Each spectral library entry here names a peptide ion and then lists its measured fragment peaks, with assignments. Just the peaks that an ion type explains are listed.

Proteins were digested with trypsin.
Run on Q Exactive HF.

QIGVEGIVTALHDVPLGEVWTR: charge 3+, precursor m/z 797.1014
m=1308.665 h=37 y(11), m=1171.608 h=28 y(10), m=1074.572 h=50 y(20)²⁺, m=1056.585 h=36 y(9), m=996.529 h=38 y(18)²⁺, m=957.515 h=100 y(8), m=932.008 h=32 y(17)²⁺, m=791.098 h=7 parent-H2O³⁺, m=707.885 h=16 b(14)-H2O²⁺, m=658.352 h=37 b(13)-H2O²⁺
m=654.836 h=15 y(11)²⁺, m=561.313 h=6 y(4), m=462.246 h=7 y(3), m=437.215 h=5 ALHD internal, m=381.212 h=23 b(4)-NH3, m=371.228 h=5 GIVT internal, m=352.162 h=8 HDV internal, m=343.161 h=16 GVEG internal, m=312.155 h=5 DVP internal, m=300.155 h=8 EGI internal
m=299.171 h=6 b(3), m=286.139 h=7 GVE internal, m=272.160 h=7 VTA internal, m=253.093 h=21 HD internal, m=242.149 h=25 b(2), m=229.118 h=20 VE internal, m=214.155 h=82 a(2), m=211.144 h=8 PL internal, m=201.123 h=22 VT internal, m=197.128 h=47 VP internal
m=183.149 h=19 PL-CO internal, m=175.119 h=24 y(1), m=169.133 h=18 VP-CO internal
Reliability: 99%

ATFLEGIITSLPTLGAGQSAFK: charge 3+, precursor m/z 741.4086
m=1359.720 h=4 y(14)-H2O, m=1076.572 h=97 y(11), m=1058.563 h=15 y(11)-H2O, m=1015.540 h=5 b(10)-H2O, m=979.517 h=20 y(10), m=878.472 h=27 y(9), m=845.475 h=18 b(8), m=765.388 h=100 y(8), m=732.394 h=26 b(7), m=714.384 h=15 b(7)-H2O
m=708.365 h=23 y(7), m=637.331 h=22 y(6), m=619.310 h=16 b(6), m=562.287 h=13 b(5), m=538.790 h=29 y(11)²⁺, m=452.249 h=12 y(4), m=433.245 h=7 b(4), m=405.249 h=7 a(4), m=385.243 h=4 GIIT internal, m=365.218 h=5 y(3)
m=320.160 h=14 b(3), m=312.191 h=4 LPT internal, m=302.150 h=48 b(3)-H2O, m=294.180 h=20 y(2), m=261.159 h=4 FL internal, m=249.123 h=5 TF internal, m=243.134 h=5 LE internal, m=233.164 h=14 FL-CO internal, m=215.139 h=5 IT internal, m=199.107 h=17 PT internal
m=187.144 h=6 IT-CO internal, m=181.097 h=27 PT-H2O internal, m=171.113 h=26 GI internal
Reliability: 99%

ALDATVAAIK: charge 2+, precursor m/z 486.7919
m=788.449 h=6 y(8), m=673.422 h=2 y(7), m=602.385 h=2 y(6), m=501.340 h=1 y(5), m=402.271 h=2 y(4), m=343.197 h=1 ATVA internal, m=300.154 h=3 b(3), m=260.196 h=3 y(2), m=229.118 h=5 LD internal, m=201.123 h=6 TV internal
m=185.128 h=8 b(2), m=183.112 h=4 TV-H2O internal, m=157.133 h=30 a(2), m=147.113 h=14 y(1), m=129.102 h=27 y(1)-H2O, m=86.097 h=100 immonium L/I, m=84.081 h=15 immonium K-NH3, m=72.081 h=15 immonium V
Reliability: 99%